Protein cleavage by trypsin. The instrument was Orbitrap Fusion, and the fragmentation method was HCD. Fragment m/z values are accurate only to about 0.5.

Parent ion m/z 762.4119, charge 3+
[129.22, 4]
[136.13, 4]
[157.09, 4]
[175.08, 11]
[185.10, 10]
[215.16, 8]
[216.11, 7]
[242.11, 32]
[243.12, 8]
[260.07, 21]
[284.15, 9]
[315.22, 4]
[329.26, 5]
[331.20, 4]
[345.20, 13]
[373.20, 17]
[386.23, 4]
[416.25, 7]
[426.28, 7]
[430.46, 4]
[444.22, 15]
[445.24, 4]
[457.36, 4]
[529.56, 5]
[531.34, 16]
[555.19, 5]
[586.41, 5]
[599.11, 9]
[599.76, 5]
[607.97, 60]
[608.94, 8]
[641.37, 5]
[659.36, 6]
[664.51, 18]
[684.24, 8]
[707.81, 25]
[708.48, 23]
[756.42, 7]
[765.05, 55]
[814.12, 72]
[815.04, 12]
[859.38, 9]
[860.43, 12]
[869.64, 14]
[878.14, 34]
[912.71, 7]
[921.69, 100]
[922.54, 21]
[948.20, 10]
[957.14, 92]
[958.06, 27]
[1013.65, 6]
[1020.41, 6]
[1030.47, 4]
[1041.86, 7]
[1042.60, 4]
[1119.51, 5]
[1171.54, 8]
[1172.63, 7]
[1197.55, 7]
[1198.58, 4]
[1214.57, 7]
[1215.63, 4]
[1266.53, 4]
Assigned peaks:
m/z 175.08: y1 +R
m/z 331.20: y2 +R
m/z 531.34: y4 +LS
m/z 1020.41: y8
m/z 1214.57: y10 +PP
m/z 607.97: y10^2
m/z 664.51: y11^2 +L
m/z 707.81: y12^2 +S
m/z 814.12: y14^2 +VI
m/z 921.69: y16^2 +SQ
m/z 957.14: y17^2 +A
m/z 1013.65: y18^2 +L
m/z 260.07: b3 +N[Deamidated]SG
m/z 373.20: b4 +L
m/z 444.22: b5 +A
m/z 659.36: b7 +SQ
m/z 157.09: y1-H2O
m/z 948.20: y17-H2O^2
m/z 185.10: b2-H2O
m/z 242.11: b3-H2O
m/z 426.28: b5-H2O
m/z 641.37: b7-H2O
m/z 345.20: a4
m/z 416.25: a5
m/z 878.14: y15^2 or b17^2
m/z 445.24: b5 13C
m/z 1215.63: y10 13C
Leading candidate: N[Deamidated]SGLASQVISLPPFQVDLSRR
Reliability: more likely than not
Next best: N[Deamidated]SGLASQVISIPPFQVDLSRR, less likely
The sequence fits with Ile and with Leu.
Observed mass: 2284.214 Da